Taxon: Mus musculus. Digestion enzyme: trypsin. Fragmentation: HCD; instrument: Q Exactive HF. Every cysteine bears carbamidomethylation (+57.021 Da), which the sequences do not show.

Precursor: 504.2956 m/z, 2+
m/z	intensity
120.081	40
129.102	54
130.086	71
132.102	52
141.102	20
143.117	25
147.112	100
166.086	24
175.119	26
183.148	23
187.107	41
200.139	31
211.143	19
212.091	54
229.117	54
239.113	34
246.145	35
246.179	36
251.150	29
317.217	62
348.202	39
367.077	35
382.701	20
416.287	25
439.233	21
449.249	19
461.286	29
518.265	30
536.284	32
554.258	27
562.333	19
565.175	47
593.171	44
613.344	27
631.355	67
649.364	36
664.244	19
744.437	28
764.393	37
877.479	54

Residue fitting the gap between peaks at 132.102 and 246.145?
The gap amounts to 114.043; the matching residue is asparagine (N) at residue mass 114.043.

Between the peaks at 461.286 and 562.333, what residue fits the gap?
A difference of 101.047 is observed; it matches threonine (T), residue mass 101.048.

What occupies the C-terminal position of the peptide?
Leucine or isoleucine, symbol L/I.

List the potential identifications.
LPLHTSINL
Chance of being right: 98%

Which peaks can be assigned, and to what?
132.10 (y1); 246.15 (y2); 211.14 (b2); 461.29 (b4); 562.33 (b5); 649.36 (b6); 229.12 (y2-NH3); 877.48 (y8-NH3); 631.36 (b6-H2O); 744.44 (b7-H2O); 183.15 (a2); 348.20 (internal-PLH); 449.25 (internal-PLHT); 536.28 (internal-PLHTS)

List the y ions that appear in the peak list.
y1 and y2.